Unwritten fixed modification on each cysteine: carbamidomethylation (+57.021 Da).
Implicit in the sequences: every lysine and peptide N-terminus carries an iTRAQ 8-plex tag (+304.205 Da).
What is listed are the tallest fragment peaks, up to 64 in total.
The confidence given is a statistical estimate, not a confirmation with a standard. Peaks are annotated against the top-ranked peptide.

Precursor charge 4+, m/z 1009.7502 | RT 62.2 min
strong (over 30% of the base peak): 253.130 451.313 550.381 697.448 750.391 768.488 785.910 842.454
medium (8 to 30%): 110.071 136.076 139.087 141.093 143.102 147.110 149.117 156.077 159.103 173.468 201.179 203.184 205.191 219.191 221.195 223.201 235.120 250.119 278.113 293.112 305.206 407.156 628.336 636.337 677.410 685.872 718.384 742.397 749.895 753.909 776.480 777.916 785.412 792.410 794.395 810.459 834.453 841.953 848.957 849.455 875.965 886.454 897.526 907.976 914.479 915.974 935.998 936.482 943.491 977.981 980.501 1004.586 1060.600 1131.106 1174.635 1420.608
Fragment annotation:
y1 451.313
y2 550.381
y3 697.448
y4 768.488
y5 897.526
y6 1060.600
y7 1174.635
b5^2 636.337
b6^2 685.872
b7^2 750.391
b8^2 785.910
b9^2 842.454
b10^2 915.974
int(NYE) 407.156
immonium Y 136.076
Peptide call: M[Oxidation]KEEEVEALM[Oxidation]AGQEDSNGCINYEAFVK
Match confidence: 0.99
Modified residues: oxidation on M1 and oxidation on M10
Molecular formula: C151[13C]21H275N42[15N]3O59S3
Error: +0.9 ppm
Share of listed intensity explained: 37%
Bond coverage: 13 of 26
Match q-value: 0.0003
Measured neutral mass: 4034.972 Da
Residues whose order the peaks leave open: M1-E5, A11-I20

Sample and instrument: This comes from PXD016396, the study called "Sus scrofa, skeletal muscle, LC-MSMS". The sample material stems from Sus scrofa domesticus. Recorded for this sample: run type: fraction series; strain: Duroc x Landrace x Large White crossbred; material: longissimus dorsi skeletal muscle; multiplexed diets: control (1.31% lysine), lysine deficiency (0.83% lysine), lysine rescue, pooled reference; fraction: 8. Peptides were generated by digestion with trypsin. Fragmentation by HCD; spectra measured on Orbitrap Fusion.